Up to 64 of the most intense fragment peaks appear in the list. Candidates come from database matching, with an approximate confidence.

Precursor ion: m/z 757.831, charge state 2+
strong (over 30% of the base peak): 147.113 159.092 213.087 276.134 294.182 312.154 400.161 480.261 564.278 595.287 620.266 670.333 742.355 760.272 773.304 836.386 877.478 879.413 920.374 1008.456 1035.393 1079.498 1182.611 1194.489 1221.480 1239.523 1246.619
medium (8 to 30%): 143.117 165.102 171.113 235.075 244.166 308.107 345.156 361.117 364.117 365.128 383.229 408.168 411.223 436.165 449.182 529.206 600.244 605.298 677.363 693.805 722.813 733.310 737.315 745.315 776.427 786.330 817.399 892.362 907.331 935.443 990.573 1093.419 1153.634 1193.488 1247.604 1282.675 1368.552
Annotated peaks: y1 +K 147.113; y2 +F 294.182; y3 +W 480.261; y4 +D 595.287; y5 +F 742.355; y6 +H 879.413; y7 +E 1008.456; y8 +A 1079.498; y9 +C[Carbamidomethyl] 1239.523; y9(2+) 620.266; y10(2+) +F 693.805; b3 +AGF 276.134; b4 +C[Carbamidomethyl] 436.165; b7 +AEH 773.304; b8 +F 920.374; b9 +D 1035.393; b10 +W 1221.480; b11 +F 1368.552; a4 408.168; a10 1193.488; internal FC[Carbamidomethyl] 308.107; internal C[Carbamidomethyl]AE 361.117; internal GFC[Carbamidomethyl] 365.128; internal HFD 400.161; internal FDW 449.182; internal EHFD 529.206; imm. W 159.092; a10 iso1 1194.489
Plausible peptides:
#1 AGFC[Carbamidomethyl]AEHFDWFK, very high, 99%
Modified residues: carbamidomethylation on C4 | Formula: C72H91N17O18S | Calculated monoisotopic mass: 1513.6449 Da | Share of listed intensity explained: 60% | Neutral mass: 1513.647 Da

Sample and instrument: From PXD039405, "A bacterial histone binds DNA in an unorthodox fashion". Sample conditions: organism: Bdellovibrio bacteriovorus; material: cells; extract: whole cell extract; method: Q Exactive, HCD, 120 min gradient. The digesting enzyme was trypsin. Fragmentation type: HCD.